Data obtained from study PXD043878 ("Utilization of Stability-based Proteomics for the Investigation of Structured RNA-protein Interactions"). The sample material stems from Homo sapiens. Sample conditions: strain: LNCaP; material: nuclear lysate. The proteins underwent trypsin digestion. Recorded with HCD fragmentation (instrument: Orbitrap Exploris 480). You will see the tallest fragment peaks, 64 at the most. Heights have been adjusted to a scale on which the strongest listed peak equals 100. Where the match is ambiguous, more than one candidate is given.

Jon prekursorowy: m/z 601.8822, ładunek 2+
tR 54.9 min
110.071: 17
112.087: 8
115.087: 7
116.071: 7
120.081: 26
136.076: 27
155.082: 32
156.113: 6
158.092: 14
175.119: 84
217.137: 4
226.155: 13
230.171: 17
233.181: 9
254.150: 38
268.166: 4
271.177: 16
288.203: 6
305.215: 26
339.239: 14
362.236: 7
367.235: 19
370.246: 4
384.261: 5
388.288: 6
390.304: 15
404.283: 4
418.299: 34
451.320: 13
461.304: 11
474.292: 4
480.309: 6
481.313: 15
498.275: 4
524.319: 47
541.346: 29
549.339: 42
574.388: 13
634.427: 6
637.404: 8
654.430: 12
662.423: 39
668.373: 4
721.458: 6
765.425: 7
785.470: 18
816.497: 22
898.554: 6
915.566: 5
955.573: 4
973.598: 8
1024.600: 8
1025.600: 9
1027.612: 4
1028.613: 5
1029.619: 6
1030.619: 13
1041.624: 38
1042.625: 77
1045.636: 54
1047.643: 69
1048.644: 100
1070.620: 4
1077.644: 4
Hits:
1. [TMTpro]-IMLPGVLR - 0.99
Modifications: a TMTpro tag on the N-terminus
Elemental formula: C49[13C]7H100N12[15N]2O12S
Precursor error: -3.6 ppm
Share of listed intensity explained: 42%
Protein's organism: Homo sapiens
Measured neutral mass: 1201.750 Da
What each peak is: 175.119 y1, 524.319 y5-NH3, 549.339 b2, 662.423 b3, 254.150 PGV internal, 418.299 b1, 541.346 y5, 305.215 cleaved tag, 816.497 b5, 367.235 LPGV internal, 785.470 y7, 271.177 y5 2+, 390.304 a1, 158.092 y1-NH3, 654.430 y6, 637.404 y6-NH3, 112.087 Imm-R-NH3, 634.427 a3, 288.203 y2, 915.566 b6, 370.246 y3-NH3, 268.166 LPG internal